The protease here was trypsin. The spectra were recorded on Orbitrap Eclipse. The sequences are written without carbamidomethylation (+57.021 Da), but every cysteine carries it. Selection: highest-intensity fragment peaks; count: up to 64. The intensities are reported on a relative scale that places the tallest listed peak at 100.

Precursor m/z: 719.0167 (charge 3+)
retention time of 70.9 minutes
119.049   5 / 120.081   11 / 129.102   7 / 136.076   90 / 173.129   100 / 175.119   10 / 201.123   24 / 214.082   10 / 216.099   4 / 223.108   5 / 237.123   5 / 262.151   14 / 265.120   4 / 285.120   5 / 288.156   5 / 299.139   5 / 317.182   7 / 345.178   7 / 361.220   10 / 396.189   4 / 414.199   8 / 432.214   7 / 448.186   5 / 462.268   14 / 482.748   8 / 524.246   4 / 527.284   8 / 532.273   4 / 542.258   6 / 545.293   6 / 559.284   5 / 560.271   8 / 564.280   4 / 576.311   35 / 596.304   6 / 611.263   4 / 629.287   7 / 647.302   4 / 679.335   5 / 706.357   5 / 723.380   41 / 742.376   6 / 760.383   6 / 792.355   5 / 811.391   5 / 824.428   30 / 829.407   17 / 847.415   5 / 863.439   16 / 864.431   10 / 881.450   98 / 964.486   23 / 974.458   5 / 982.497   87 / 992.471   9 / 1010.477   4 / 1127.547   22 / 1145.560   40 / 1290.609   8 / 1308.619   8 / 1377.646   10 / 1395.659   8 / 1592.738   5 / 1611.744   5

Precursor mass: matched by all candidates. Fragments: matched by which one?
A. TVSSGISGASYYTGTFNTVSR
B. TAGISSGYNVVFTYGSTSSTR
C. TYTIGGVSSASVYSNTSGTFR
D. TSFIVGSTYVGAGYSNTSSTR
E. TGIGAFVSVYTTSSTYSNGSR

Option A, TVSSGISGASYYTGTFNTVSR.

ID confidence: almost certain
Fragment ions: 173.129 a2, 881.450 y8, 136.076 imm. Y, 982.497 y9, 723.380 y6, 1145.560 y10, 576.311 y5, 824.428 y7, 201.123 b2, 964.486 y9-H2O, 1127.547 y10-H2O, 829.407 b10-H2O, 863.439 y8-H2O, 462.268 y4, 262.151 y2, 120.081 imm. F, 1377.646 y12-H2O, 175.119 y1, 361.220 y3, 992.471 b11-H2O, 1290.609 y11-H2O, 1308.619 y11, 1395.659 y12, 527.284 b6-H2O, 414.199 b5-H2O, 482.748 y9-H2O++, 432.214 b5, 345.178 int(SSGI), 742.376 b9-H2O, 545.293 b6, 760.383 b9, 847.415 b10, 288.156 b3, 559.284 y5-NH3, 237.123 int(YT-CO), 706.357 y6-NH3, 1592.738 y15-H2O, 216.099 int(NT), 1010.477 b11, 564.280 y10-H2O++, 265.120 int(YT)